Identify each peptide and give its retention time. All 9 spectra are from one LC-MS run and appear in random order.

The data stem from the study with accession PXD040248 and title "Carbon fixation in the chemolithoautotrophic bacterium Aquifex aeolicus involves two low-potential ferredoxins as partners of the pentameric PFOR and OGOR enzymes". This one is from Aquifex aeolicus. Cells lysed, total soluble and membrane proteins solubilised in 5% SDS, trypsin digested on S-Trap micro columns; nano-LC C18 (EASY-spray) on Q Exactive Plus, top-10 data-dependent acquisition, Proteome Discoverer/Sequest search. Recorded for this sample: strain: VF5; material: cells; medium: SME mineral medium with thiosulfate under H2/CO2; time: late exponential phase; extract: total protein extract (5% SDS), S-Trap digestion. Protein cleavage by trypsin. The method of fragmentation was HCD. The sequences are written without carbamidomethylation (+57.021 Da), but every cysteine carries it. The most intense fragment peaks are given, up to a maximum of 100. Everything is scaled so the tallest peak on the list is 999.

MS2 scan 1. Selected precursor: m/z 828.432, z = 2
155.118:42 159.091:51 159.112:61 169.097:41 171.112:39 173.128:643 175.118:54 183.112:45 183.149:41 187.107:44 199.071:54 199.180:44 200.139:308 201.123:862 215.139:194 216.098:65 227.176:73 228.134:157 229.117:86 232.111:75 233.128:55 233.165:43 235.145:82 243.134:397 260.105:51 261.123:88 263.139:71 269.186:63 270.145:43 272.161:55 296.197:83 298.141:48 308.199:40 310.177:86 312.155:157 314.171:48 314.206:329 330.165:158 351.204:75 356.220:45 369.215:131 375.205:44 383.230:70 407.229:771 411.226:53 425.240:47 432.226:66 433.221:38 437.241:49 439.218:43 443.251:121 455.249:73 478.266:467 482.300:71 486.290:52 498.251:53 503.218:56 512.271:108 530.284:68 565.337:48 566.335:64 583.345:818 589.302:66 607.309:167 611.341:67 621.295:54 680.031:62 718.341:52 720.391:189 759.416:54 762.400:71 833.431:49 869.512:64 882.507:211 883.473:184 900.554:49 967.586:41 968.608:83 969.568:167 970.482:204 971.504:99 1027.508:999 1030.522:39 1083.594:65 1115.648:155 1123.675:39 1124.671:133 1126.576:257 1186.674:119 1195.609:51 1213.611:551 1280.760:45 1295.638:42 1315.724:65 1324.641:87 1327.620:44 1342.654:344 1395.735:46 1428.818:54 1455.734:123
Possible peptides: {"SLLESVGSYLEAPYK": 0.99}
Peaks accounted for:
y_2: 310.177
y_3: 407.229
y_4: 478.266
y_5: 607.309
y_6: 720.391
y_8: 970.482
y_9: 1027.508
y_10: 1126.576
y_11: 1213.611
y_12: 1342.654
y_13: 1455.734
b_2: 201.123
b_3: 314.206
b_4: 443.251
b_5: 530.284
y_5-H2O: 589.302
y_7-H2O(2+): 433.221
y_11-H2O: 1195.609
y_12-H2O: 1324.641
b_2-H2O: 183.112
b_3-H2O: 296.197
b_4-H2O: 425.240
b_5-H2O: 512.271
b_6-H2O: 611.341
a_2: 173.128
internal SV-CO: 159.112
internal AP: 169.097
internal SV: 187.107
internal LL-CO: 199.180
internal LE-CO: 215.139
internal LL: 227.176
internal PY-CO: 233.128
internal LE: 243.134
internal PY: 261.123
internal EAP: 298.141
internal LES-H2O: 312.155
internal LEA: 314.171
internal LES: 330.165
internal LLE: 356.220
internal LEAP: 411.226
Elution time: 136.7 minutes

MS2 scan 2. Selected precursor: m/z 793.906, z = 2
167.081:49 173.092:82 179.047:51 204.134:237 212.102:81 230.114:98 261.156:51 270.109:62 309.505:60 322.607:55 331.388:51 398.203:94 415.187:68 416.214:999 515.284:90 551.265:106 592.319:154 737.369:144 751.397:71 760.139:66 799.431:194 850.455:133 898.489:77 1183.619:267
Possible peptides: {"ATGSSPTSVGNLVPDGK": 0.99}
Peaks accounted for:
y_2: 204.134
y_4: 416.214
y_5: 515.284
y_8: 799.431
y_9: 898.489
y_12: 1183.619
y_12(2+): 592.319
b_2: 173.092
b_3: 230.114
y_4-H2O: 398.203
b_3-H2O: 212.102
internal PDG: 270.109
Elution time: 82.1 minutes

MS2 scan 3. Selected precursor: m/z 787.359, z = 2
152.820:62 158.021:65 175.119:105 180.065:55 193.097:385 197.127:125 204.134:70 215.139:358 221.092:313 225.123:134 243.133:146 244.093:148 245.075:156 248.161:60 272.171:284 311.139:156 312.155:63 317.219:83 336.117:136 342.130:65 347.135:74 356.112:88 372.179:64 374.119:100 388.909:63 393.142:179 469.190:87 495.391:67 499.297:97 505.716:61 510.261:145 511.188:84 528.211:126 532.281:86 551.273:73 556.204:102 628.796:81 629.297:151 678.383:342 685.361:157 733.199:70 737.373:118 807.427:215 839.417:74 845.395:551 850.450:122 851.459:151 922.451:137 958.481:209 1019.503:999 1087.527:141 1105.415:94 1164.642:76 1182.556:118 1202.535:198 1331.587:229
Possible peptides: {"EIEDEICGENIPR": 0.99}
Peaks accounted for:
y_1: 175.119
y_2: 272.171
y_4: 499.297
y_6: 685.361
y_7: 845.395
y_8: 958.481
y_9: 1087.527
y_10: 1202.535
y_11: 1331.587
b_2: 243.133
b_3: 372.179
b_2-H2O: 225.123
b_4-H2O: 469.190
a_2: 215.139
internal EDE: 374.119
Elution time: 95.6 minutes

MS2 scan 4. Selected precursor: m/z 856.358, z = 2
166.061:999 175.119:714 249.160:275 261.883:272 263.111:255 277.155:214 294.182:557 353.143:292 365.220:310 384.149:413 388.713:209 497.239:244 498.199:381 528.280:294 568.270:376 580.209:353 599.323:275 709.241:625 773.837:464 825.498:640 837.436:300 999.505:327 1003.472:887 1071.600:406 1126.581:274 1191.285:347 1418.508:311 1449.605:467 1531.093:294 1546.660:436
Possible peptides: {"(fo)-HPSDDEPFCAYAFK": 0.85, "another sequence or form": 0.15}
Peaks accounted for:
y_2: 294.182
y_3: 365.220
y_4: 528.280
y_5: 599.323
y_8: 1003.472
y_12: 1449.605
y_13: 1546.660
y_13(2+): 773.837
b_1: 166.061
b_2: 263.111
b_5: 580.209
b_6: 709.241
b_12: 1418.508
y_2-NH3: 277.155
Elution time: 115.9 minutes

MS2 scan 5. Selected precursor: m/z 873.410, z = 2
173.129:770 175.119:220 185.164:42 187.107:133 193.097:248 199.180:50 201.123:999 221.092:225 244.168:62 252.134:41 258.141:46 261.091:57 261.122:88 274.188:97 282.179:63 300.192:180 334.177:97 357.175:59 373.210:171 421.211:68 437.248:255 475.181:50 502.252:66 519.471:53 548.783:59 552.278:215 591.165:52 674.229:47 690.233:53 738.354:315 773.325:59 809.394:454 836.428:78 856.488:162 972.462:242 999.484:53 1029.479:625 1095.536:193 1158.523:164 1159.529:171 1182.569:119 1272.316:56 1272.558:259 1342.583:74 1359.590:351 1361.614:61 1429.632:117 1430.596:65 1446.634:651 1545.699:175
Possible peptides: {"SIVSSNEGYAWDYVR": 0.99}
Peaks accounted for:
y_1: 175.119
y_2: 274.188
y_3: 437.248
y_4: 552.278
y_5: 738.354
y_6: 809.394
y_7: 972.462
y_8: 1029.479
y_9: 1158.523
y_10: 1272.558
y_11: 1359.590
y_12: 1446.634
y_13: 1545.699
b_2: 201.123
b_3: 300.192
y_11-NH3: 1342.583
b_3-H2O: 282.179
a_2: 173.129
internal VS: 187.107
internal GY-CO: 193.097
internal GY: 221.092
y_9 iso1: 1159.529
Elution time: 123.3 minutes

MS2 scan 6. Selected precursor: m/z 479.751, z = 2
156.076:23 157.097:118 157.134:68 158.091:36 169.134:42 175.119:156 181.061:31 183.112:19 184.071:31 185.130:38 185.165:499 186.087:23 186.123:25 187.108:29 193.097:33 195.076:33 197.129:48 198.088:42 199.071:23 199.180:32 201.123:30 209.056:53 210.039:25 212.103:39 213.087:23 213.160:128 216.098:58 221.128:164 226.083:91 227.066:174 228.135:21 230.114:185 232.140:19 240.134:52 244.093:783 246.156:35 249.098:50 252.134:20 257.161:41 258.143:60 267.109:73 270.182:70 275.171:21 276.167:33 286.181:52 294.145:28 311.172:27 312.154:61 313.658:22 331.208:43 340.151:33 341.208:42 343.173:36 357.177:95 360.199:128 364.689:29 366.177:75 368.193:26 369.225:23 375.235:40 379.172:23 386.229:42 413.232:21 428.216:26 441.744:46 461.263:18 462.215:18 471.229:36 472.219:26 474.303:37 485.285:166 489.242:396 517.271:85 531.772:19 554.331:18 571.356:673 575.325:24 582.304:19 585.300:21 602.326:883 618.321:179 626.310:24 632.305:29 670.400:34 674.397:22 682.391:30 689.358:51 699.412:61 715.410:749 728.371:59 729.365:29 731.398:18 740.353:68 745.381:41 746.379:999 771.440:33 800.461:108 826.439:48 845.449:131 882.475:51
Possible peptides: {"DQIIENAR": 0.99}
Peaks accounted for:
y_1: 175.119
y_2: 246.156
y_3: 360.199
y_4: 489.242
y_5: 602.326
y_6: 715.410
b_2: 244.093
b_3: 357.177
y_1-NH3: 158.091
y_3-NH3: 343.173
y_4-H2O: 471.229
y_4-NH3: 472.219
y_5-NH3: 585.300
y_7-NH3: 826.439
y_7-H2O(2+): 413.232
b_2-H2O: 226.083
b_2-NH3: 227.066
b_3-NH3: 340.151
a_2: 216.098
internal IENA: 428.216
Elution time: 40.0 minutes

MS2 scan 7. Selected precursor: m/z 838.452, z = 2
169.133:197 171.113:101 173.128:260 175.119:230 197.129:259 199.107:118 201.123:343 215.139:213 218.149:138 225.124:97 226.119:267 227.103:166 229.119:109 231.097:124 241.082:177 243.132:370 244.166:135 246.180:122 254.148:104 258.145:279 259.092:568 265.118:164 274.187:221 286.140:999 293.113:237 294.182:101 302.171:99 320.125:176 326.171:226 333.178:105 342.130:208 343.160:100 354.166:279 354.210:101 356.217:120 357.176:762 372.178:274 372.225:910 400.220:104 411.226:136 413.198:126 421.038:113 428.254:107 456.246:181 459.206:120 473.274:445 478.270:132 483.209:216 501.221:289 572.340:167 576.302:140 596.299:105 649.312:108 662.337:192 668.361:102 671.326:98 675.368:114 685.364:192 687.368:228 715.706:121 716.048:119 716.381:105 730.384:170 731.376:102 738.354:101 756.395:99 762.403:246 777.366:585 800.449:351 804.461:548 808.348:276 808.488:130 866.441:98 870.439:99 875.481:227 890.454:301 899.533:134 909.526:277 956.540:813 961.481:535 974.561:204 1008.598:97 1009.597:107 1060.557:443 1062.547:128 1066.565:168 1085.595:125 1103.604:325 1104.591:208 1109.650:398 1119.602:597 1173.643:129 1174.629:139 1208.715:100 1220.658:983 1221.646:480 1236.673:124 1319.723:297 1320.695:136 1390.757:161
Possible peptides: {"N(deam)GIAVTYGVLDVTPQK": 0.95}
Peaks accounted for:
y_3: 372.225
y_4: 473.274
y_5: 572.340
y_6: 687.368
y_7: 800.449
y_9: 956.540
y_10: 1119.602
y_11: 1220.658
y_12: 1319.723
y_13: 1390.757
b_3: 286.140
b_4: 357.176
b_5: 456.246
a_3: 258.145
a_5: 428.254
Elution time: 129.0 minutes

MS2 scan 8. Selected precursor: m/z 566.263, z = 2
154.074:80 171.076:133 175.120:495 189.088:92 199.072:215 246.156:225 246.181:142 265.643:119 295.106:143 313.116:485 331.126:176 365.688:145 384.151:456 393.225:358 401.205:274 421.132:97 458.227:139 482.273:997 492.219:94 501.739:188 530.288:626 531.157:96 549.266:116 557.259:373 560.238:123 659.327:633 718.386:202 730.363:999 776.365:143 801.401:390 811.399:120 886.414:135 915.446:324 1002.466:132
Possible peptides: {"ESNAAEHFAR": 0.99}
Peaks accounted for:
y_1: 175.120
y_2: 246.156
y_3: 393.225
y_4: 530.288
y_5: 659.327
y_6: 730.363
y_6(2+): 365.688
y_7: 801.401
y_7(2+): 401.205
y_8: 915.446
y_8(2+): 458.227
y_9(2+): 501.739
b_3: 331.126
b_2-H2O: 199.072
b_3-H2O: 313.116
b_4-H2O: 384.151
a_2: 189.088
p-H2O(2+): 557.259
Elution time: 26.2 minutes

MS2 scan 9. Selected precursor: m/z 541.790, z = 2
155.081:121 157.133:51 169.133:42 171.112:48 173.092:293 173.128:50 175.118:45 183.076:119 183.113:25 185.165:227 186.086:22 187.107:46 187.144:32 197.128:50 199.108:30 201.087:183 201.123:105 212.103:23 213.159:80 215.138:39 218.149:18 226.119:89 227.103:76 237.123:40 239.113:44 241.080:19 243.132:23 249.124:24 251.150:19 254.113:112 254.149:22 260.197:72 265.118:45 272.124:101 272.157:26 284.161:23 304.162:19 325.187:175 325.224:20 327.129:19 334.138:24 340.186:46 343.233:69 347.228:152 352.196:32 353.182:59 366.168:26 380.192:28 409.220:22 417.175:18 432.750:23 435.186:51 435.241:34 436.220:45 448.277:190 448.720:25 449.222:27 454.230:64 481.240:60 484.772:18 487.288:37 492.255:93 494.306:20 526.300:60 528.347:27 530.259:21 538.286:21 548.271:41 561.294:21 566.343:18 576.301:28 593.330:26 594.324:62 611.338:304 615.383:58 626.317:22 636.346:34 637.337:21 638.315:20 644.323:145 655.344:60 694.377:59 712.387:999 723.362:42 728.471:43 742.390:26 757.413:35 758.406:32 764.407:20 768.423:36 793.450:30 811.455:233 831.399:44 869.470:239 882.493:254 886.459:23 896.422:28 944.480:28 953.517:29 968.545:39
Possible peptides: {"EAAVTYTSLK": 0.99}
Peaks accounted for:
y_2: 260.197
y_3: 347.228
y_4: 448.277
y_5: 611.338
y_6: 712.387
y_7: 811.455
y_8: 882.493
b_2: 201.087
b_3: 272.124
y_5-H2O: 593.330
y_6-H2O: 694.377
y_7-H2O: 793.450
b_2-H2O: 183.076
b_3-H2O: 254.113
b_4-H2O: 353.182
b_5-H2O: 454.230
a_2: 173.092
internal AV: 171.112
internal VT-CO: 173.128
internal VT-H2O: 183.113
internal VT: 201.123
internal TY-CO: 237.123
internal TY: 265.118
internal TYT: 366.168
Elution time: 60.4 minutes